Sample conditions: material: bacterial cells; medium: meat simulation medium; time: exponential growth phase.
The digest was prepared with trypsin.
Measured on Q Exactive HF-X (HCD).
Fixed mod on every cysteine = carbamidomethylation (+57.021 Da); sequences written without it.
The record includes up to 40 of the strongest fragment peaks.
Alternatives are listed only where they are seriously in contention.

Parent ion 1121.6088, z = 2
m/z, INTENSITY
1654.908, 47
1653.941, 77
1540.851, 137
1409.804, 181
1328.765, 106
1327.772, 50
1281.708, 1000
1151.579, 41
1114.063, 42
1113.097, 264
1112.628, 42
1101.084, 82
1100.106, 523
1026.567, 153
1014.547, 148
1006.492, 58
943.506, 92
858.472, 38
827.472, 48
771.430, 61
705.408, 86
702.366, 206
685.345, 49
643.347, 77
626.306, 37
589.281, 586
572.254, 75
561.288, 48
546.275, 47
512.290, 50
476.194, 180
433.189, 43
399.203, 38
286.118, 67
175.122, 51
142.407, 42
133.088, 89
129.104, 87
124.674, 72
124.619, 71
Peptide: (carb)-FGGGNILMKPAVAGSGVSAGGPVR
P(correct): 35%
Also possible: other (65%)
Measured neutral mass: 2241.203 Da
Interpreted peaks: 175.122 y1; 286.118 internal GGGN; 476.194 b5; 561.288 a6; 572.254 b6-NH3; 589.281 b6; 685.345 b7-NH3; 702.366 b7; 705.408 y16(2+); 827.472 y18(2+); 943.506 y11; 1014.547 y12; 1026.567 y23(2+); 1113.097 parent-NH3(2+); 1281.708 y15; 1409.804 y16; 1540.851 y17; 1653.941 y18